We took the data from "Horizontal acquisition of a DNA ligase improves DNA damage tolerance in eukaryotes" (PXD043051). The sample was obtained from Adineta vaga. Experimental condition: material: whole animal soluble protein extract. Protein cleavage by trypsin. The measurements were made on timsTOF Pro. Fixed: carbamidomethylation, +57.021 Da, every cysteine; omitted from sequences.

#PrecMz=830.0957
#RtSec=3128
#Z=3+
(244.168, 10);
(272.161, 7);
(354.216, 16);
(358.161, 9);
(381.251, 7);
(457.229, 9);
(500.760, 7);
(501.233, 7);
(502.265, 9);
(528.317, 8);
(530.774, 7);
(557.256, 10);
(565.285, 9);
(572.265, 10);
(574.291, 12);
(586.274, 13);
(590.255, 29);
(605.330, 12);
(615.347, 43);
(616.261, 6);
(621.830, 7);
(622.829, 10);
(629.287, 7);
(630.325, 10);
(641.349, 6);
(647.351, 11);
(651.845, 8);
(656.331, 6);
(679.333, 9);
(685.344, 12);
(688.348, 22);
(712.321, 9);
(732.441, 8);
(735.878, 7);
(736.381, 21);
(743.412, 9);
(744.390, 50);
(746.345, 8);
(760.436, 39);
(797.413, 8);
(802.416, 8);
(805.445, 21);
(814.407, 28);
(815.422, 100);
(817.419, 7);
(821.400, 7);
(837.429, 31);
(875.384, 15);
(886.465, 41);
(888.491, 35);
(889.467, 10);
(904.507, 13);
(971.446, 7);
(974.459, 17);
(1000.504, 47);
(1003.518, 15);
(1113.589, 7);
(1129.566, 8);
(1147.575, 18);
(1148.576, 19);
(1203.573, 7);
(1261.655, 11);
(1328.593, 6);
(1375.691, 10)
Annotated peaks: 244.17: y2; 354.22: y3-H2O; 500.76: y10++; 502.27: b8++; 528.32: y5; 530.77: b9++; 565.29: b10-H2O++; 574.29: b10++; 615.35: y6; 621.83: b11-H2O++; 630.33: b5-NH3; 647.35: b5; 688.35: b12++; 732.44: a6; 735.88: b13-H2O++; 736.38: b13-NH3++; 743.41: b6-NH3; 744.39: y7; 760.44: b6; 797.41: y8-H2O; 815.42: y8; 837.43: b15++; 886.47: y9; 888.49: b7; 1000.50: y10; 1003.52: b8; 1113.59: y11; 1129.57: b10-H2O; 1147.58: b10; 1148.58: b10 iso1; 1375.69: b12
Leading candidate: KIYQNIQDGSLDLNAAESGVQPK
How sure: 99%
Modified residues: none | Molecular formula: C107H174N30O38 | Monoisotopic mass: 2487.2605 Da | Residues the ladder does not order: K1-N5, L11-D12, G19-Q21, P22-K23